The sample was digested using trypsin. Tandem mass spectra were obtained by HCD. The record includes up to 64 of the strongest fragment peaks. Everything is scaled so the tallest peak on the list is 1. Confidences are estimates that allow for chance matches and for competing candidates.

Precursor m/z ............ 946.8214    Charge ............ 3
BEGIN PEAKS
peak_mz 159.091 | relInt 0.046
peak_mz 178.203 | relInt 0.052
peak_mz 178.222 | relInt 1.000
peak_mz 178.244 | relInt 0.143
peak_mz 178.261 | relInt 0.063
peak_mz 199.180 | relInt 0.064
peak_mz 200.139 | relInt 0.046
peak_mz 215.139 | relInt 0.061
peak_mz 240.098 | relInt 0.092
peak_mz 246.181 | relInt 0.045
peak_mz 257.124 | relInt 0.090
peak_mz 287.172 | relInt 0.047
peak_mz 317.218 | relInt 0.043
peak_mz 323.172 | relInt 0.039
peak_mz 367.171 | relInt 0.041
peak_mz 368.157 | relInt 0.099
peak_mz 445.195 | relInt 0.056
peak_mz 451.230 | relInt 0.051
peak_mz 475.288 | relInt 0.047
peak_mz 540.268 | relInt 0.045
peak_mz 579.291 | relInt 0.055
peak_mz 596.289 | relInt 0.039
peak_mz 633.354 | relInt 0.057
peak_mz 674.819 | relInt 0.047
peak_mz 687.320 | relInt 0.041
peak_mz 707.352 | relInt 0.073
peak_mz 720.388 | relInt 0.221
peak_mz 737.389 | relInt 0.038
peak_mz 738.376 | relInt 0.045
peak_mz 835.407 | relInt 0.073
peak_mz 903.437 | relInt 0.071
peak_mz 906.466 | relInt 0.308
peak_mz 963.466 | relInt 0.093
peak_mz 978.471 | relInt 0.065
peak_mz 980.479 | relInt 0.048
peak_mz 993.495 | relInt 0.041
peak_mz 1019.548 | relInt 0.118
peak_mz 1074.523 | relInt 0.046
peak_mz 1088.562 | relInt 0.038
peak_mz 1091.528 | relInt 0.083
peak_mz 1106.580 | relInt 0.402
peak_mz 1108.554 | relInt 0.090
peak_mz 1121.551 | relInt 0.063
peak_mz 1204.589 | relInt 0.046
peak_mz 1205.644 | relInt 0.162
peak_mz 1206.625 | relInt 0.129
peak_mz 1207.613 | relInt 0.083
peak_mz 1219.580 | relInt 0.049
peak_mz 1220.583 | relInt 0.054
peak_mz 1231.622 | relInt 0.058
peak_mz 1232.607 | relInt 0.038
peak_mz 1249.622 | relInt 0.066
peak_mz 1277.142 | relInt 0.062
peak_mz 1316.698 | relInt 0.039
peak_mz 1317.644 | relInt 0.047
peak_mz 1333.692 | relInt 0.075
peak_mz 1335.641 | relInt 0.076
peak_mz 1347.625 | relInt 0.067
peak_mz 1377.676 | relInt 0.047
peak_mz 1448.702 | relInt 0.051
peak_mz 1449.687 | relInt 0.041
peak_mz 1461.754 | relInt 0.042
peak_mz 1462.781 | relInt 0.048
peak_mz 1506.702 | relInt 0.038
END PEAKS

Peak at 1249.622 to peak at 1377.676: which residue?
Gap: 128.054 | Match: glutamine (Q) | Residue mass: 128.059

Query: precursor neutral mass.
Neutral mass = 3 × (m/z − 1.00728) = 2837.442 Da.

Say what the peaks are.
246.18 -> y2 +VK, 317.22 -> y3 +A, 475.29 -> y5 +SA, 633.35 -> y7 +SA, 720.39 -> y8 +S, 906.47 -> y9 +W, 1019.55 -> y10 +L, 1106.58 -> y11 +S, 1205.64 -> y12 +V, 1333.69 -> y13 +Q, 1461.75 -> y14 +Q, 287.17 -> b3 +SAK, 737.39 -> b7, 993.50 -> b9 +QQ, 1121.55 -> b10 +Q, 1249.62 -> b11 +Q, 1377.68 -> b12 +Q, 1088.56 -> y11-H2O, 1316.70 -> y13-NH3, 1231.62 -> b11-H2O, 1232.61 -> b11-NH3, 323.17 -> internal PPQ, 451.23 -> internal PPQQ, 159.09 -> imm. W

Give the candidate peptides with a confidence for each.
  SAKPPQQQQQQQQQVSLWSSASAAVK [near certain]

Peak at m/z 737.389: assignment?
m/z 737.389 is identified as b7, representing the first 7 residues (SAKPPQQ), charge 1+.

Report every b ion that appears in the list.
b3, b7, b9, b10, b11 and b12.